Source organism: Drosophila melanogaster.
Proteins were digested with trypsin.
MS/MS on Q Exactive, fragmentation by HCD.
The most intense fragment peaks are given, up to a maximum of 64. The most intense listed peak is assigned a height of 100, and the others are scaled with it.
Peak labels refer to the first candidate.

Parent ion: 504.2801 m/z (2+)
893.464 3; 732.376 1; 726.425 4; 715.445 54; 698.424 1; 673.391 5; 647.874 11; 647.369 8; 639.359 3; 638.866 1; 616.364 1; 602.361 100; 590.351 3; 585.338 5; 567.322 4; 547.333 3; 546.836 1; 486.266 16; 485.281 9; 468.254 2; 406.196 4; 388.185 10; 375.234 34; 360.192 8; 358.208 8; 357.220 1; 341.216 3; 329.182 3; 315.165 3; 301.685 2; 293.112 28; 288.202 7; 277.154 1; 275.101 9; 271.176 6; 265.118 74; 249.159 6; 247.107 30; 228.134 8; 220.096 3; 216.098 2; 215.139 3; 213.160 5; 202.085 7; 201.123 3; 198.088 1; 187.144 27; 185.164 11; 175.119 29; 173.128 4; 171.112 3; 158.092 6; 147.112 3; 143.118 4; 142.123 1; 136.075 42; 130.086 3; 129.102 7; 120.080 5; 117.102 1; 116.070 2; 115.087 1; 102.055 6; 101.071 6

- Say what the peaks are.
  y5 at 602.36, a2 at 265.12, y6 at 715.45, immonium Y at 136.08, y3 at 375.23, y1 at 175.12, b2 at 293.11, y4-NH3 at 486.27, int(IV-CO) at 185.16, b3-H2O at 388.19, y4-H2O at 485.28, b2-H2O at 275.10, y3-NH3 at 358.21, int(VQ) at 228.13, y2 at 288.20, int(YI-CO) at 249.16, a1 at 102.06, y1-NH3 at 158.09, immonium Q at 101.07, y2-NH3 at 271.18, y5-NH3 at 585.34, int(IV) at 213.16, int(SL-CO) at 173.13, b3 at 406.20, int(QSL) at 329.18, int(VQS) at 315.17, int(IVQ) at 341.22, int(SL) at 201.12, int(QS) at 216.10, y5²⁺ at 301.69, int(YI) at 277.15, int(QS-H2O) at 198.09, y3-H2O at 357.22, y6-NH3 at 698.42

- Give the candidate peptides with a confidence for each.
  - EYIVQSLR: secure